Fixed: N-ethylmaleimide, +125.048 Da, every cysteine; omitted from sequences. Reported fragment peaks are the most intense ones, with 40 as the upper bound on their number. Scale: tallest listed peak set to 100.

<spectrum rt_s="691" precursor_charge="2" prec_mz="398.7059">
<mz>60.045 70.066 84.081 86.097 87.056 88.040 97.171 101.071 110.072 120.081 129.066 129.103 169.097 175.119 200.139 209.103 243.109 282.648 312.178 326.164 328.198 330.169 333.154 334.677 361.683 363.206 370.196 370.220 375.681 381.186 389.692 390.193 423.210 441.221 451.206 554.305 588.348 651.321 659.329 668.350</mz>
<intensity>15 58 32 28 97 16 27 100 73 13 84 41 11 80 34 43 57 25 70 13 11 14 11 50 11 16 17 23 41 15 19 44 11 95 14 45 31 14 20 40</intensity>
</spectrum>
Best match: GANIEHR - almost certain
Mods: none; Molecular formula: C32H53N13O11; Precursor mass error: -1.9 ppm; Intensity explained: 64%; Bonds covered: 6 of 6; Neutral mass: 795.397 Da; Residues the ladder does not order: none
Peak identities: 86.097 -> immonium L/I, 87.056 -> immonium N, 101.071 -> a2, 110.072 -> immonium H, 129.066 -> b2, 175.119 -> y1, 243.109 -> b3, 312.178 -> y2, 326.164 -> y5-NH3^2, 334.677 -> y5^2, 361.683 -> y6-NH3^2, 370.196 -> y6^2, 390.193 -> p-NH3^2, 423.210 -> y3-H2O, 441.221 -> y3, 554.305 -> y4, 651.321 -> y5-NH3, 668.350 -> y5

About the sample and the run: This sample is of Drosophila melanogaster origin. Sample details: strain: S2R+; material: cells; genotype: control knockdown (lacZ dsRNA). Digestion protease: trypsin. Instrument used: Q Exactive Plus. Fragmentation used: HCD.